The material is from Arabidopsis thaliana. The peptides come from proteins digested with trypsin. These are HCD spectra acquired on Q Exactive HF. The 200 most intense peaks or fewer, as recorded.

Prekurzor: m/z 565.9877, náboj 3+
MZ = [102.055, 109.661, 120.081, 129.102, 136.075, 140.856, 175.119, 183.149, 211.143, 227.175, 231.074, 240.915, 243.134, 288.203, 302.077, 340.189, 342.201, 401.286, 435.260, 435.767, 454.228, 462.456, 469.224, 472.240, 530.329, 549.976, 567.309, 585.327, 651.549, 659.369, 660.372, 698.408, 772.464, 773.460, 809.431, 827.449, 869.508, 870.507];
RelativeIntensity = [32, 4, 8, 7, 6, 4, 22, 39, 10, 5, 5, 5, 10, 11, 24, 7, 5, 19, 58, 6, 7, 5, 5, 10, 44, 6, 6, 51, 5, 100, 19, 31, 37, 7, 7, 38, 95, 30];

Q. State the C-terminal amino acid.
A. R = arginine.

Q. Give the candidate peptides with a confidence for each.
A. DKVEILEPLEEILR
Probability correct: 99%

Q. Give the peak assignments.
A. 102.06 imm. E; 175.12 y1; 183.15 int(PL-CO); 211.14 int(PL); 227.18 int(IL); 243.13 int(EI); 288.20 y2; 340.19 int(LEP); 342.20 int(VEI); 401.29 y3; 435.26 y7++; 454.23 b4-H2O; 472.24 b4; 530.33 y4; 585.33 b5; 659.37 y5; 660.37 y5 isotope; 698.41 b6; 827.45 b7; 869.51 y7; 870.51 y7 isotope

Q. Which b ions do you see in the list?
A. b4, b5, b6 and b7.

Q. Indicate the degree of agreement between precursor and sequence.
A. With a calculated m/z of 565.9891, the error comes to -2.5 ppm.